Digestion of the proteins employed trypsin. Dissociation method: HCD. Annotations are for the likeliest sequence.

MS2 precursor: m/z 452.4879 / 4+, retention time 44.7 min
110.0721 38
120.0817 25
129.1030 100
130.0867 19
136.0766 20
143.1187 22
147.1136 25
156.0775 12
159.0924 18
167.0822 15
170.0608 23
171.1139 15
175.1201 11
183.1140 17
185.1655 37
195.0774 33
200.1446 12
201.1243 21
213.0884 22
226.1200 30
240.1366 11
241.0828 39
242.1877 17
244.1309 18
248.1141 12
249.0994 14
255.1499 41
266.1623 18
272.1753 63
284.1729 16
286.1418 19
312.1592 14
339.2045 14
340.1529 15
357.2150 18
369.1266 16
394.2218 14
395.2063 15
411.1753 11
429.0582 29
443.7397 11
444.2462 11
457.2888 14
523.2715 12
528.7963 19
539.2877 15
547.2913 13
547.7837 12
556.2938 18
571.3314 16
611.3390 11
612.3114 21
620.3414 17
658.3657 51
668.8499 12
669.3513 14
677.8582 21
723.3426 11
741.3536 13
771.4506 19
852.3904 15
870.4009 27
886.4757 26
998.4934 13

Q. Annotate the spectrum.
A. 129.1030: y1-H2O; 241.0828: b2; 110.0721: imm. H; 870.4009: y7; 147.1136: y1; 213.0884: a2; 612.3114: y5; 677.8582: y11 2+; 130.0867: y1-NH3; 266.1623: y2-H2O; 357.2150: internal IDK; 556.2938: y9 2+; 620.3414: y10 2+; 284.1729: y2; 395.2063: y3-NH3; 852.3904: y7-H2O; 340.1529: b3; 394.2218: y3-H2O; 669.3513: y11-H2O 2+ isotope; 312.1592: a3; 741.3536: y6; 547.2913: y9-H2O 2+; 998.4934: y8; 547.7837: y9-NH3 2+; 668.8499: y11-H2O 2+; 723.3426: y6-H2O; 611.3390: y10-H2O 2+

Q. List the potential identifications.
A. (pyro)-QEVIDKLKEEAEQHK 99%

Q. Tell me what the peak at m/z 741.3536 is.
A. Identity of m/z 741.3536: y6 - the last 6 residues (EAEQHK), charge 1+.

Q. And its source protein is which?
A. NF-kappa-B essential modulator (IKBKG, Q9Y6K9), residues 278 to 292.